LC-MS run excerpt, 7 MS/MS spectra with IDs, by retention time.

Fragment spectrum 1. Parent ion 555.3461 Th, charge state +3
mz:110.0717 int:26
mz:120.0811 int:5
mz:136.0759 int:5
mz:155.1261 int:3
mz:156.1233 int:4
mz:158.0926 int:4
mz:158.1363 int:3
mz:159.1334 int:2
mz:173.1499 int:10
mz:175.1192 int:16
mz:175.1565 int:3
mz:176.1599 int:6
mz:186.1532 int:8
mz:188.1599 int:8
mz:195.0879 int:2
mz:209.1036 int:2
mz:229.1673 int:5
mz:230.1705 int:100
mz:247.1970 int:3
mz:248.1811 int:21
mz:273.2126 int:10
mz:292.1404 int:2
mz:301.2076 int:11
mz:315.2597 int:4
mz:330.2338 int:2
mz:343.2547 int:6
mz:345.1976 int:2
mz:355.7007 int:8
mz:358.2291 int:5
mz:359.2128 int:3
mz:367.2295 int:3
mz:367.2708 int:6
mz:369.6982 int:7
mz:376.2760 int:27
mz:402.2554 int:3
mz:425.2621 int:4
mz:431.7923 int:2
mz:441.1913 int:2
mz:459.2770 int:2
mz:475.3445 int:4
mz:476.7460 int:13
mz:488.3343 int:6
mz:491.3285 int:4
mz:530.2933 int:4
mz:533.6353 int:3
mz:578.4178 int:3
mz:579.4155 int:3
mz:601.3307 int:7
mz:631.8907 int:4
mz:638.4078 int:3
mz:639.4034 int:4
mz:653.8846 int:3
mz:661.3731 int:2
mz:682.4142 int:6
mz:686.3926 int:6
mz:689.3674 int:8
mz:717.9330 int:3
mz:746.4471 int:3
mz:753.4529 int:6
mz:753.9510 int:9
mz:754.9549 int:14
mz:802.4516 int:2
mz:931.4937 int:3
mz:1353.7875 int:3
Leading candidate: (+229.16)-ATGTELEK(+229.16)K(+229.16) (firm)
Chemical formula: C65[13C]12H133N14[15N]3O22; Monoisotopic mass: 1663.0125 Da; Bond coverage: 7 of 8; Protein match: EpsinR (EMIHUDRAFT_252067, R1FVE8); Species: Emiliania huxleyi; Order taken from the database: T4-E5
Peak labels: 230.1705 is tag ion | 376.2760 is y1 | 301.2076 is b1 | 273.2126 is a1 | 689.3674 is b5 | 488.3343 is y4++ | 367.2708 is y2++ | 682.4142 is y8++ | 631.8907 is y7++ | 402.2554 is b2 | 931.4937 is b7 | 802.4516 is b6 | 431.7923 is y3++ | 459.2770 is b3 | 661.3731 is a5

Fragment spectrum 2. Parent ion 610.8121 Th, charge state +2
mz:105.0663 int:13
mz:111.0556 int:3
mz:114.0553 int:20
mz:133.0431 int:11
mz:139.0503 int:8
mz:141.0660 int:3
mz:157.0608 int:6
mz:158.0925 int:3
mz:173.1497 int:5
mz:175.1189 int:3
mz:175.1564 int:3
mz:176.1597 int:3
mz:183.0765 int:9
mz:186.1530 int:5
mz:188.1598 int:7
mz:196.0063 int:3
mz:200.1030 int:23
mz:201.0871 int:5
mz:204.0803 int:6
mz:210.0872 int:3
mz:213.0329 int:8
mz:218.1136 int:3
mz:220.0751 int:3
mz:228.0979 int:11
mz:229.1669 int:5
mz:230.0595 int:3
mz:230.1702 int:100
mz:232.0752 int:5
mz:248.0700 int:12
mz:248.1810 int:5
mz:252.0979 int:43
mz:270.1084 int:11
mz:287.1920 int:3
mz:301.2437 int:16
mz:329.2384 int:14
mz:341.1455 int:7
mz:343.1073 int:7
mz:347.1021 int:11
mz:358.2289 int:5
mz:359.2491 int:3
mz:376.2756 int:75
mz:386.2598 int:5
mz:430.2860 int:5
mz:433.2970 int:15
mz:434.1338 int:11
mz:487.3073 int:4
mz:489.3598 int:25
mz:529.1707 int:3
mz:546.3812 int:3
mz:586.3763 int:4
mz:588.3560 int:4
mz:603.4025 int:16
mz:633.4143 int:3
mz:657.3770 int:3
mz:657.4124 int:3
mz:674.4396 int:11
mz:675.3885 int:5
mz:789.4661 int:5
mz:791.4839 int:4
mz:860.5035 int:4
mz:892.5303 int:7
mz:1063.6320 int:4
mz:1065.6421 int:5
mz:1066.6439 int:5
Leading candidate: (+42.01)-ASC(+57.02)ADANLK(+229.16) (firm)
Chemical formula: C47[13C]4H86N13[15N]O18S; Monoisotopic mass: 1219.6070 Da; Bond coverage: 8 of 8; Protein match: Serine hydroxymethyltransferase (EMIHUDRAFT_433725, R1DPF5); Species: Emiliania huxleyi; Order taken from the database: none
Peak labels: 230.1702 is tag ion | 376.2756 is y1 | 489.3598 is y2 | 114.0553 is b1 | 603.4025 is y3 | 347.1021 is C(+57.02)AD internal | 674.4396 is y4 | 133.0431 is imm. C(cam) | 434.1338 is SC(+57.02)AD internal | 183.0765 is b2-H2O | 343.1073 is b3-H2O | 201.0871 is b2 | 789.4661 is y5 | 586.3763 is y3-NH3 | 860.5035 is y6 | 359.2491 is y1-NH3 | 529.1707 is b5-H2O | 657.4124 is y4-NH3
Probable second peptide in the scan: (+229.16)-VTGTSIGK(+229.16) (2+), giving 430.2860 is b2 | 433.2970 is y2 | 487.3073 is b3 | 546.3812 is y3 | 588.3560 is b4 | 633.4143 is y4 | 675.3885 is b5 | 791.4839 is y6 | 892.5303 is y7

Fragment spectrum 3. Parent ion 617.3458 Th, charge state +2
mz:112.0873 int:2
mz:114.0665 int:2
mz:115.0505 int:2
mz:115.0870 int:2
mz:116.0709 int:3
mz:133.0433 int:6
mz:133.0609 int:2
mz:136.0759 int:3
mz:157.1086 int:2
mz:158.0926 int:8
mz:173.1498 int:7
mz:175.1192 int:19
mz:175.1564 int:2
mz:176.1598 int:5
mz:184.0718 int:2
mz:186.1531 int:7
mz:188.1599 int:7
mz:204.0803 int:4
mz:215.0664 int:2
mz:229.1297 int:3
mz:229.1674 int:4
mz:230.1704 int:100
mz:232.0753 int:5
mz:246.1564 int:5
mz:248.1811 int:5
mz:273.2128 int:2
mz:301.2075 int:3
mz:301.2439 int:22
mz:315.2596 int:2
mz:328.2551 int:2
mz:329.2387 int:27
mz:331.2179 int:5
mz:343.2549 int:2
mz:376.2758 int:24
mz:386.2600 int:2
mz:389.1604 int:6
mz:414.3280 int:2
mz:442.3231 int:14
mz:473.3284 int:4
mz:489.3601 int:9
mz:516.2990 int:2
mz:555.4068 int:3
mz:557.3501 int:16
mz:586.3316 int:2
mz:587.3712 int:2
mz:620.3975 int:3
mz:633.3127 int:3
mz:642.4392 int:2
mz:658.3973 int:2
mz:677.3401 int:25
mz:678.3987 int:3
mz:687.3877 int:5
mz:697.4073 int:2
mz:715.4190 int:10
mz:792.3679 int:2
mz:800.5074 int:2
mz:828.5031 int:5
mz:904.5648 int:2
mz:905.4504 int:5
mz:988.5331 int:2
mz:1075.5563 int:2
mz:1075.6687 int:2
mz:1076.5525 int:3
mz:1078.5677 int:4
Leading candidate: (+229.16)-VLDTGIC(+57.02)AR (firm)
Chemical formula: C49[13C]4H93N14[15N]O16S; Monoisotopic mass: 1232.6750 Da; Bond coverage: 8 of 8; Order taken from the database: none
Peak labels: 230.1704 is tag ion | 329.2387 is b1 | 677.3401 is y6 | 301.2439 is a1 | 175.1192 is y1 | 557.3501 is b3 | 442.3231 is b2 | 715.4190 is b5 | 158.0926 is y1-NH3 | 133.0433 is imm. C(cam) | 389.1604 is y3-NH3 | 905.4504 is y8 | 828.5031 is b6 | 246.1564 is y2 | 229.1297 is y2-NH3 | 112.0873 is imm. R-NH3 | 414.3280 is a2 | 792.3679 is y7 | 658.3973 is b4 | 697.4073 is b5-H2O | 988.5331 is b7 | 157.1086 is y1-H2O | 800.5074 is a6

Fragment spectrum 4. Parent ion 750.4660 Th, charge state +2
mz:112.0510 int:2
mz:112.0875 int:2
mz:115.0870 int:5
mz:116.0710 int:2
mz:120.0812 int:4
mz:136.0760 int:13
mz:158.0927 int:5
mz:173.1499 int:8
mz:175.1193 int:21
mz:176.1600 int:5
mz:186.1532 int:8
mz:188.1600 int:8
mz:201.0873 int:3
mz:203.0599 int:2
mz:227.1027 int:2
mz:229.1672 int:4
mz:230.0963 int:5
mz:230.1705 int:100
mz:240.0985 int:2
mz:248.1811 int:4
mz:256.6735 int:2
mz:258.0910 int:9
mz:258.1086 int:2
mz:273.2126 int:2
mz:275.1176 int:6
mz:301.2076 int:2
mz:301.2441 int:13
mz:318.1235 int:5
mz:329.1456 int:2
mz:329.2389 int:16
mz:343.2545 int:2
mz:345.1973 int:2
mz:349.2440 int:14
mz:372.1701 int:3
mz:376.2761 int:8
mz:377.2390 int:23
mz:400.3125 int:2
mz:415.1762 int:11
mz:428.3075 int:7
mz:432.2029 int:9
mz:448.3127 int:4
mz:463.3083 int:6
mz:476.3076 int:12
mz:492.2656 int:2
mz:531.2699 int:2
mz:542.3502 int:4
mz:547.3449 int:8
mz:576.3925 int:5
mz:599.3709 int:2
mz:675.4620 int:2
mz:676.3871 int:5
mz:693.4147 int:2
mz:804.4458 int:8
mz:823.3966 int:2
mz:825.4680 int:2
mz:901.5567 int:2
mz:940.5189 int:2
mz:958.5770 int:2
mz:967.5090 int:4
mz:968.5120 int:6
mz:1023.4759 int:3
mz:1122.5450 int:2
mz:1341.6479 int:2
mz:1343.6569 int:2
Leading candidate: (+229.16)-VVNGPEVLSK(+229.16) (firm)
Chemical formula: C62[13C]8H120N14[15N]2O19; Monoisotopic mass: 1498.9125 Da; Bond coverage: 8 of 9; Order taken from the database: P5-E6
Peak labels: 230.1705 is tag ion | 329.2389 is b1 | 301.2441 is a1 | 376.2761 is y1 | 428.3075 is b2 | 463.3083 is y2 | 576.3925 is y3 | 542.3502 is b3 | 599.3709 is b4 | 901.5567 is y6 | 400.3125 is a2 | 958.5770 is y7 | 825.4680 is b6 | 675.4620 is y4
Probable second peptide in the scan: (+229.16)-FVAEQYVPC(+57.02)R (2+), giving 175.1193 is y1 | 432.2029 is y3 | 476.3076 is b2 | 531.2699 is y4 | 547.3449 is b3 | 676.3871 is b4 | 804.4458 is b5 | 967.5090 is b6

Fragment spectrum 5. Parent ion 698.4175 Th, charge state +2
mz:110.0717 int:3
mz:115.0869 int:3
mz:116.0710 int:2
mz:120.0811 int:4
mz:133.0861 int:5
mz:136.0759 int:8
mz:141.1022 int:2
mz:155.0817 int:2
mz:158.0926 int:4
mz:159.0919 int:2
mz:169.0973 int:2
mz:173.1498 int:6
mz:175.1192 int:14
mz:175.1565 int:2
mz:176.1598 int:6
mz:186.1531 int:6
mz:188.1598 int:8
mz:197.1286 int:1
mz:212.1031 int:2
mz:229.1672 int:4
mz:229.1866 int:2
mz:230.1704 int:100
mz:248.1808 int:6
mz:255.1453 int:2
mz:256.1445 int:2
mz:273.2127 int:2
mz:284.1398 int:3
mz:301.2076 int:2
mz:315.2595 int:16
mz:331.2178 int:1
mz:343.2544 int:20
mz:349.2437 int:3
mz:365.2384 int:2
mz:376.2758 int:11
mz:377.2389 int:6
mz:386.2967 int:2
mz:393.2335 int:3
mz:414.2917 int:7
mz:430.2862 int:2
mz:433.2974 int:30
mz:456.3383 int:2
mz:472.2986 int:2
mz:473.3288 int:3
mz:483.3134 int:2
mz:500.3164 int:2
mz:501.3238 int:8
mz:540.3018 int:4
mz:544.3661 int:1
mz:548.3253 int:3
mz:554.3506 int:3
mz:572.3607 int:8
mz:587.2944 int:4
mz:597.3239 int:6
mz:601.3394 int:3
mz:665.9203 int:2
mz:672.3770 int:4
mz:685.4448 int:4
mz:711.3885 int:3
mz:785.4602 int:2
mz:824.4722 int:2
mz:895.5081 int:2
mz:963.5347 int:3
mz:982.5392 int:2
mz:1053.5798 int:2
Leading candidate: (+229.16)-IASALYDGK(+229.16) (firm)
Chemical formula: C58[13C]8H108N12[15N]2O18; Monoisotopic mass: 1394.8175 Da; Bond coverage: 8 of 8; Order taken from the database: none
Peak labels: 230.1704 is tag ion | 433.2974 is y2 | 343.2544 is b1 | 315.2595 is a1 | 376.2758 is y1 | 501.3238 is b3 | 572.3607 is b4 | 136.0759 is imm. Y | 414.2917 is b2 | 685.4448 is b5 | 963.5347 is b7 | 548.3253 is y3 | 711.3885 is y4 | 473.3288 is a3 | 554.3506 is b4-H2O | 1053.5798 is y8 | 483.3134 is b3-H2O | 386.2967 is a2 | 824.4722 is y5 | 982.5392 is y7 | 895.5081 is y6 | 544.3661 is a4

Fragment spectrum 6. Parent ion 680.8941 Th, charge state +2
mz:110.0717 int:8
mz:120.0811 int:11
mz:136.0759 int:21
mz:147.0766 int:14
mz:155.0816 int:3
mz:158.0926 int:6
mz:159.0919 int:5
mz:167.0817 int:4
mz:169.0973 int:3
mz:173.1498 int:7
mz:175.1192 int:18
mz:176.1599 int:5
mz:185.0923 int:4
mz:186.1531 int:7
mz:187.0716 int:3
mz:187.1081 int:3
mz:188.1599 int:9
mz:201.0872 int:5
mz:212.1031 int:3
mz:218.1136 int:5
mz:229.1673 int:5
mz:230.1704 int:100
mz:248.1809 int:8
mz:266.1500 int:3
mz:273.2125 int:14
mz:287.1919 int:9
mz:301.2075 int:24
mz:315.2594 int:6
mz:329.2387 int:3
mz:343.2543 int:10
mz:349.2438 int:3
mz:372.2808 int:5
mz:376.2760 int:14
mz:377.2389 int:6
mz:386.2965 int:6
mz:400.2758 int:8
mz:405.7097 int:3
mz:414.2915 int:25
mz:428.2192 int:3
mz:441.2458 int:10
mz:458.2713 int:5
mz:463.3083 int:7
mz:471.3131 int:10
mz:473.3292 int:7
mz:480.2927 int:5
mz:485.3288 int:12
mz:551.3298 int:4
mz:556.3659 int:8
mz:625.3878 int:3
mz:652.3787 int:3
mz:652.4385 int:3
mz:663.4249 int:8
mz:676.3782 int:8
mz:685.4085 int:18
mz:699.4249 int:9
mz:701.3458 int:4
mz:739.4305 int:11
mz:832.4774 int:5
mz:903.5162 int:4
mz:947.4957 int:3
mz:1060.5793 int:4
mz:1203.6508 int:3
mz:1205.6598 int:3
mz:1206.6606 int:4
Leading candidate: (+229.16)-ALAAEFAPSVR (firm)
Chemical formula: C59[13C]4H102N15[15N]O17; Monoisotopic mass: 1359.7713 Da; Bond coverage: 8 of 10; Order taken from the database: P8-V10
Peak labels: 230.1704 is tag ion | 414.2915 is b2 | 301.2075 is b1 | 175.1192 is y1 | 685.4085 is b5 | 273.2125 is a1 | 485.3288 is b3 | 120.0811 is imm. F | 441.2458 is y4-NH3 | 676.3782 is y6 | 556.3659 is b4 | 386.2965 is a2 | 158.0926 is y1-NH3 | 832.4774 is b6 | 458.2713 is y4 | 903.5162 is b7 | 1060.5793 is y10 | 947.4957 is y9

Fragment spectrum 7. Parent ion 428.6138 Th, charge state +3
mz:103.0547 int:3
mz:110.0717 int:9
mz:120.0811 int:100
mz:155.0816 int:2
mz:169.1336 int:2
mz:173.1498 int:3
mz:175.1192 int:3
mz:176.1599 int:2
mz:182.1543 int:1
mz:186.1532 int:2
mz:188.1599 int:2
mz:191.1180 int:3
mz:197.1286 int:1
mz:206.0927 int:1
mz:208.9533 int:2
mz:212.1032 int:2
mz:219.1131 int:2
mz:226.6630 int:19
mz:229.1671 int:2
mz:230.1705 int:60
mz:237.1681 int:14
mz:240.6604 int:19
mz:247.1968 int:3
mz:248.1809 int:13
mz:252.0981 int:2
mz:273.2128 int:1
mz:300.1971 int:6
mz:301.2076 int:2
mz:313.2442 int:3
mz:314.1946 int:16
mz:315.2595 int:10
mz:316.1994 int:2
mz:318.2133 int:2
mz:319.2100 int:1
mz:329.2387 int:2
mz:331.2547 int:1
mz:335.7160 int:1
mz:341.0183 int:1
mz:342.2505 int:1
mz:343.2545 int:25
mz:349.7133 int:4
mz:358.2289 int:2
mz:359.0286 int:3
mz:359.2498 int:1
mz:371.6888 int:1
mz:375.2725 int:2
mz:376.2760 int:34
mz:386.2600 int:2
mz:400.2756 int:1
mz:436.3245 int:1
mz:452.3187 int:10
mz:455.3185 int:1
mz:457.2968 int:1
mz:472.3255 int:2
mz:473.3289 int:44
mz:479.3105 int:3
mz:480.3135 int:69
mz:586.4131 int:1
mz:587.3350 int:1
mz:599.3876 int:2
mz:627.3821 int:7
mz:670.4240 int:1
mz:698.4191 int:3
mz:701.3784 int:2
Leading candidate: (+229.16)-LHFALPK(+229.16) (firm)
Chemical formula: C57[13C]8H104N12[15N]2O12; Monoisotopic mass: 1282.8167 Da; Bond coverage: 6 of 6; Order taken from the database: none
Peak labels: 120.0811 is imm. F | 480.3135 is b2 | 230.1705 is tag ion | 473.3289 is y2 | 376.2760 is y1 | 343.2545 is b1 | 240.6604 is b2++ | 314.1946 is b3++ | 237.1681 is y2++ | 452.3187 is a2 | 315.2595 is a1 | 110.0717 is imm. H | 627.3821 is b3 | 349.7133 is b4++ | 698.4191 is b4 | 191.1180 is FA-CO internal | 219.1131 is FA internal | 599.3876 is a3 | 455.3185 is y2-H2O | 359.2498 is y1-NH3 | 670.4240 is a4 | 586.4131 is y3

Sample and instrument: The analysed material came from Emiliania huxleyi. Quantitative TMT proteomics of whole-cell Emiliania huxleyi proteome over a 24 hour light/dark cycle, and comparing calcifying C-cells with non-calcifying N-cells. The design samples time points across the diel cycle. The proteins underwent trypsin digestion. The spectra come from Q Exactive HF, and fragmentation was by HCD.